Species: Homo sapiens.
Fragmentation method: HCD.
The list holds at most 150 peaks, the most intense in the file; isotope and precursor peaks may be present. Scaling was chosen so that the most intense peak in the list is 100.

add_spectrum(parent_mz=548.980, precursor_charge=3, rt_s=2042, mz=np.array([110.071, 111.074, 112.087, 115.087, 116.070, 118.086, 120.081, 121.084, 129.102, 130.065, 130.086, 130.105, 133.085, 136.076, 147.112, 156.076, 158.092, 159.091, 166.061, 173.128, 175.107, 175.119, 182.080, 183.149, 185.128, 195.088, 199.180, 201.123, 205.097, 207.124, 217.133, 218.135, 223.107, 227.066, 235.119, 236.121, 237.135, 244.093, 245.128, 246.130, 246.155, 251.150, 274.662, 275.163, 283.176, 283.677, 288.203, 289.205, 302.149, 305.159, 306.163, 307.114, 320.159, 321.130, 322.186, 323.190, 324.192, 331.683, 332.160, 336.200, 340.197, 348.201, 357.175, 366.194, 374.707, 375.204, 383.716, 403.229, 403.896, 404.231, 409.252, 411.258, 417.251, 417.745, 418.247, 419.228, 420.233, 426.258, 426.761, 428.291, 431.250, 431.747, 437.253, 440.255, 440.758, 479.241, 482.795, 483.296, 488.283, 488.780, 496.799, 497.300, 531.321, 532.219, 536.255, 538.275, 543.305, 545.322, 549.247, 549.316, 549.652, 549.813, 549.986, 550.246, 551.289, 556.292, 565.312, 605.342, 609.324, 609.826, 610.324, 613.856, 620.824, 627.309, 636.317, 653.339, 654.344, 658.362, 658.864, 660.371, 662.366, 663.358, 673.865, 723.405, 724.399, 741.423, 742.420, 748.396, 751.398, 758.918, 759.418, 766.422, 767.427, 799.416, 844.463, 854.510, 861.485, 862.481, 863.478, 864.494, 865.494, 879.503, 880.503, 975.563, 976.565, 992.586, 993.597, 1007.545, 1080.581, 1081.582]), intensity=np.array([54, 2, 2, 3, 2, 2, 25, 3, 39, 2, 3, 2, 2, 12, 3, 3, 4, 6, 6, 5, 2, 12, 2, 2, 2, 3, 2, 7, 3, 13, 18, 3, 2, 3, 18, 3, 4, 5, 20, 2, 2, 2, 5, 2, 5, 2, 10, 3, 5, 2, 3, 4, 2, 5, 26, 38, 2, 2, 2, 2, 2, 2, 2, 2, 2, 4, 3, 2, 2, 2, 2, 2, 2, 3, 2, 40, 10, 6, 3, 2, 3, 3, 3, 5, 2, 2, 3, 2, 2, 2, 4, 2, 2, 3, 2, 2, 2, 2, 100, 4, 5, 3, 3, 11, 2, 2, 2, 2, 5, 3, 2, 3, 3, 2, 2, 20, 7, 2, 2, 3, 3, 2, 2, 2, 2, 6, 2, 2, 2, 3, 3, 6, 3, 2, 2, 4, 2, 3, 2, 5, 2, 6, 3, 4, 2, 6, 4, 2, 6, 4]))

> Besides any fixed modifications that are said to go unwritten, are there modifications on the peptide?
No.

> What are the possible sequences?
1. KTVVHGGSLIPHPFGV (confidence 99%)

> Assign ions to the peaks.
110.071	H immonium
419.228	y4
120.081	F immonium
653.339	y6
420.233	y4 isotope
654.344	y6 isotope
1080.581	y11
766.422	b8
992.586	b10
879.503	b9
440.255	b9++
302.149	int. PFG
283.176	b5++
609.324	y12++
274.662	b5-NH3++
496.799	b10++
993.597	b10 isotope
1081.582	y11 isotope
975.563	b10-NH3
375.204	b8-NH3++
880.503	b9 isotope
431.250	b9-H2O++
383.716	b8++
862.481	b9-NH3
609.826	y12++ isotope
758.918	y15++
759.418	y15++ isotope
121.084	F immonium isotope
431.747	b9-H2O++ isotope
662.366	b7-NH3
613.856	b12++
767.427	b8 isotope
437.253	int. TVVH
479.241	int. PHPF
605.342	b6-NH3
428.291	b4
497.300	b10++ isotope
556.292	y5
488.780	b10-NH3++ isotope
440.758	b9++ isotope
658.864	y13++
610.324	y12++ 2nd isotope
275.163	b5-NH3++ isotope
488.283	b10-NH3++
411.258	b4-NH3
976.565	b10-NH3 isotope
175.107	y2
111.074	H immonium isotope
331.683	b7-NH3++
336.200	int. VVH
118.086	y1
545.322	b11++
861.485	b9-H2O
748.396	b8-H2O
543.305	parent-NH3+++
348.201	int. IPH
374.707	b8-H2O++
863.478	b9-NH3 isotope
340.197	b7++
283.677	b5++ isotope

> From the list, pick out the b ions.
b4, b5, b7, b8, b9, b10, b11 and b12.

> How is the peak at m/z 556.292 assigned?
For m/z 556.292, the assignment is y5: the last 5 residues (HPFGV), charge 1+.

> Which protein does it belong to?
Low-density lipoprotein receptor-related protein 2 (LRP2, P98164), residues 592 to 607.

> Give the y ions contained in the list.
y1, y2, y4, y5, y6, y11, y12, y13 and y15.